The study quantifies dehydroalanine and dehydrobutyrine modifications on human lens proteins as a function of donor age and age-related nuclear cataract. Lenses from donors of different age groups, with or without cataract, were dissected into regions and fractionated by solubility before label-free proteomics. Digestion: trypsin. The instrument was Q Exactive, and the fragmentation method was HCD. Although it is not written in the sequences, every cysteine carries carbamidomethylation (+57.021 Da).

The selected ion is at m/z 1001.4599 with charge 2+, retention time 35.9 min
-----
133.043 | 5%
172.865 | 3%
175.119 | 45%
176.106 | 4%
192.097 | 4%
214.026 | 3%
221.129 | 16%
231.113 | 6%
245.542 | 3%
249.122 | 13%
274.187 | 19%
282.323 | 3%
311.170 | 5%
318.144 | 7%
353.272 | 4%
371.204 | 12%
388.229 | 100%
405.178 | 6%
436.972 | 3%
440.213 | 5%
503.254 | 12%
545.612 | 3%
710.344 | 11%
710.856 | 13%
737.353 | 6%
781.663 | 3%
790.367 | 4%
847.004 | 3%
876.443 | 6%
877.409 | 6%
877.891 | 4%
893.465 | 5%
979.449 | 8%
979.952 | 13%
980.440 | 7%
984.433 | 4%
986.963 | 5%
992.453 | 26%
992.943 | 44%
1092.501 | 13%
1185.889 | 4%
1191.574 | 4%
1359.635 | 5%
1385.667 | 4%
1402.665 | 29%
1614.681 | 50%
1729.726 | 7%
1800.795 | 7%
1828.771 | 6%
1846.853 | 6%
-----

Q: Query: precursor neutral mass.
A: Taking the proton mass 1.00728 off the m/z and then multiplying by 2 gives 2000.905 Da.

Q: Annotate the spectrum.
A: 175.12 -> y_1 | 274.19 -> y_2 | 388.23 -> y_3 | 503.25 -> y_4 | 737.35 -> y_6 | 893.47 -> y_7 | 710.34 -> y_12^2 | 790.37 -> y_13^2 | 877.41 -> y_15^2 | 249.12 -> b_2 | 1614.68 -> b_14 | 371.20 -> y_3-17 | 876.44 -> y_7-17 | 1092.50 -> y_9-17 | 1191.57 -> y_10-17 | 1402.67 -> y_12-17 | 231.11 -> b_2-18 | 318.14 -> b_3-18 | 405.18 -> b_4-18 | 221.13 -> a_2 | 992.45 -> prec-18^2 | 992.94 -> prec-17^2 | 311.17 -> int(PNV) | 133.04 -> Imm-C(cam)

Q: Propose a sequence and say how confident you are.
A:
- FTSSCPNVSERSFDNVR: 0.99